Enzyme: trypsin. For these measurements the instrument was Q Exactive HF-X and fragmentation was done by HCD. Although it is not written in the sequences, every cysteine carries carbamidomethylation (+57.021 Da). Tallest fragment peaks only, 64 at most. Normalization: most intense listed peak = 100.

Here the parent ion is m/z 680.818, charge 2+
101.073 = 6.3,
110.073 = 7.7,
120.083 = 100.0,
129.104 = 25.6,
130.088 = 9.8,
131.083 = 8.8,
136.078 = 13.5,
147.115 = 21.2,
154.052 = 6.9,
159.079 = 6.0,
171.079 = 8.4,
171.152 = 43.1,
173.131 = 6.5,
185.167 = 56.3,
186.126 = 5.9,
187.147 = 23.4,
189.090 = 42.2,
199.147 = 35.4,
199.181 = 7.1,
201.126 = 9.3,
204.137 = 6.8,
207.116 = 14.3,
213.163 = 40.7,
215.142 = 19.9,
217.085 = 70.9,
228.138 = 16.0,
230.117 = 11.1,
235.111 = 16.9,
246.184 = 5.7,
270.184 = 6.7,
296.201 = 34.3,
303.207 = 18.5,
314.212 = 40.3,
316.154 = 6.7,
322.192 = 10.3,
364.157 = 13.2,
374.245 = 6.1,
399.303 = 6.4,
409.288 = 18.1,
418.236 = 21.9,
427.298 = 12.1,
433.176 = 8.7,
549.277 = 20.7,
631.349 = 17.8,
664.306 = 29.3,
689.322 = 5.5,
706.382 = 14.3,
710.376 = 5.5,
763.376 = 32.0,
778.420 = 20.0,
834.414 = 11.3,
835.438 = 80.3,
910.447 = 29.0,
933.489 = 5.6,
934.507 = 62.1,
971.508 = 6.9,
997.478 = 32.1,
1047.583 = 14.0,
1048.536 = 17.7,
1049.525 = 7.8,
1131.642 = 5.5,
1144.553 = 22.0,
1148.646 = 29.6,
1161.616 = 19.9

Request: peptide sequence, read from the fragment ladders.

Taking the precursor at m/z 680.818 with its charge of 2+, we get a neutral mass of 1359.621 Da.

Stepping through the y ions from the C-terminus, beginning from water plus a proton (19.018):
y1 147.115: +128.097 = K
y2 246.184: +99.069 = V
y3 303.207: +57.023 = G
y4 418.236: +115.029 = a gap consistent with D
y5 549.277: +131.041 = M
y6 664.306: +115.029 = D
y7 763.376: +99.070 = V
y8 910.447: +147.071 = F
y9 997.478: +87.031 = S
y10 1144.553: +147.075 = F
Subtracting the last y ion from MH+: 216.08 = a gap consistent with D + T, or E + S

b series, read from the N-terminus, beginning at a proton (1.007):
b2 217.085: +216.078 = a gap consistent with D + T, or E + S
b3 364.157: +147.072 = F

Sequence with mass gaps: {216.078}FSFVDM{115.029}GVK.

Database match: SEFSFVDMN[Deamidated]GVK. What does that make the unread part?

SE weighs 216.075, for the gap of 216.078.
N[Deamidated] weighs 115.027, for the gap of 115.029.
Total: 1359.602 Da calculated, 1359.621 Da from the precursor.

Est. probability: 0.99
Fragment assignments: imm(F) 120.083, y1-H2O 129.104, y1-NH3 130.088, y1 147.115, a2 189.090, b2 217.085, y2 246.184, y3 303.207, b3 364.157, y4 418.236, b4-H2O 433.176, y5 549.277, y6 664.306, y7 763.376, y8 910.447, y9 997.478, y10 1144.553